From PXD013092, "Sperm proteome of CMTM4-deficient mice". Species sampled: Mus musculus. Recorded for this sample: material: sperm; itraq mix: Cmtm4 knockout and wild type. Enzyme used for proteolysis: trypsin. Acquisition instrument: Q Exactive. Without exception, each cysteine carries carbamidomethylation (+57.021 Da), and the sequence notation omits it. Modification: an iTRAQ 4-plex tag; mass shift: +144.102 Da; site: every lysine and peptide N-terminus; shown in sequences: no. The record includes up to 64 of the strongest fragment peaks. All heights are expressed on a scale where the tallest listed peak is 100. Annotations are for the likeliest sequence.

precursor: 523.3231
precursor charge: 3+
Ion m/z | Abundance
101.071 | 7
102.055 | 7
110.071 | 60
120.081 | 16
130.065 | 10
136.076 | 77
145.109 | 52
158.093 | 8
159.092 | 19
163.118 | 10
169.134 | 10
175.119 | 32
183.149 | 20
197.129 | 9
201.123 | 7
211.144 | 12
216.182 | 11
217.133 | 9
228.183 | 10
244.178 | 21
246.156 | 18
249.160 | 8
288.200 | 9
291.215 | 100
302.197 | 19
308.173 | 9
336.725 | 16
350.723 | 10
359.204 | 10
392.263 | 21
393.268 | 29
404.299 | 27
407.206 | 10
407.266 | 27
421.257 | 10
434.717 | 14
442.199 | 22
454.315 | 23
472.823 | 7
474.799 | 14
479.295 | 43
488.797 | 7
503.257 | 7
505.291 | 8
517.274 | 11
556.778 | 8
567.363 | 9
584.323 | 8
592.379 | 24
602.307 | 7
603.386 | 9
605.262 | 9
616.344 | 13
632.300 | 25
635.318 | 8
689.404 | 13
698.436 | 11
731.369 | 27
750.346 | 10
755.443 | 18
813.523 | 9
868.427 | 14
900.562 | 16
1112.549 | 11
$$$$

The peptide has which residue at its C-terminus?
Lysine (K).

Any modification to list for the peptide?
Modifications to report: none.

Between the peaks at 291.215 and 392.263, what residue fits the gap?
A residue mass of 101.048, that of threonine (T), matches the observed gap of 101.048.

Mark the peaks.
m/z 136.076: imm Y
m/z 145.109: intact tag
m/z 159.092: imm W
m/z 291.215: y1
m/z 302.197: b2 2+
m/z 350.723: b3 2+
m/z 392.263: y2
m/z 407.266: b4 2+
m/z 479.295: y3
m/z 488.797: b5 2+
m/z 592.379: y4
m/z 603.386: b2
m/z 755.443: y5
m/z 813.523: b4

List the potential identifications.
KWPLYLSTK (confident)